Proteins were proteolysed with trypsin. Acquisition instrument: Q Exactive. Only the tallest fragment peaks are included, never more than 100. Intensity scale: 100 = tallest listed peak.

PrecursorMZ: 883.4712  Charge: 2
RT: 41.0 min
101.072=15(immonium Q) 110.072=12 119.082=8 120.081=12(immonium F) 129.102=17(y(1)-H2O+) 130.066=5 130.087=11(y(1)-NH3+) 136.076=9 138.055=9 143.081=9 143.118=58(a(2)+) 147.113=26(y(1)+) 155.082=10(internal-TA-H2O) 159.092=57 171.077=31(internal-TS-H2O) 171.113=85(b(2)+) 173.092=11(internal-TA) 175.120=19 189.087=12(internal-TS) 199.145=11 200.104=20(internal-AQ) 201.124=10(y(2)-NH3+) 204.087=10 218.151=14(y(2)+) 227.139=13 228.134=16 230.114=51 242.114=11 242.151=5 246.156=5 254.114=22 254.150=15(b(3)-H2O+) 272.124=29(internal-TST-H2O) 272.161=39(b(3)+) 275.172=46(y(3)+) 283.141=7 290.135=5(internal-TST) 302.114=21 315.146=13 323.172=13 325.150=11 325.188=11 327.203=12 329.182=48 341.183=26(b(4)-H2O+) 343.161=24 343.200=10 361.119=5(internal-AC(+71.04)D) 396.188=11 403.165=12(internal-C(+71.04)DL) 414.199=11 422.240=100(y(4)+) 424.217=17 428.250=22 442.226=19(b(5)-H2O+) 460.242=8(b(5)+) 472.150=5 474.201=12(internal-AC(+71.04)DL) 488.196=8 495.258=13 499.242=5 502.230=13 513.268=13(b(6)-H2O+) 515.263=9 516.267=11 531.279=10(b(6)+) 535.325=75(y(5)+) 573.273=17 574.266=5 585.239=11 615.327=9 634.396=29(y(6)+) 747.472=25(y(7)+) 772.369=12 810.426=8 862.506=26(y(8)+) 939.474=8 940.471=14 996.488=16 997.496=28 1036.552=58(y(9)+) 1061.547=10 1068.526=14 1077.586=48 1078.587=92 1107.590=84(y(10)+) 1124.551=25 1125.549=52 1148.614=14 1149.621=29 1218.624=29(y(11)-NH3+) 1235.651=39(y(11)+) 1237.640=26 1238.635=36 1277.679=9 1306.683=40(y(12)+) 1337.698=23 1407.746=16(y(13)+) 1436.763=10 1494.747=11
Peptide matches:
- AVTSTAQAC(+71.04)DLVIFGAK	90%
Mods: propionamide on C9; Elemental formula: C77H128N20O25S; Theoretical neutral mass: 1764.9080 Da; Precursor error: +11.2 ppm; Backbone bonds with an ion: 15 of 16; Residues whose order the peaks leave open: A1-V2
Probably mixed in: TQVVVLGAGPAGYSAAFR/2 at m/z 882.48, with y(1)+ 175.120, b(2)+ 230.114, b(3)+ 329.182, b(4)+ 428.250, y(9)+ 939.474, y(10)+ 996.488, y(12)+ 1124.551, y(13)+ 1237.640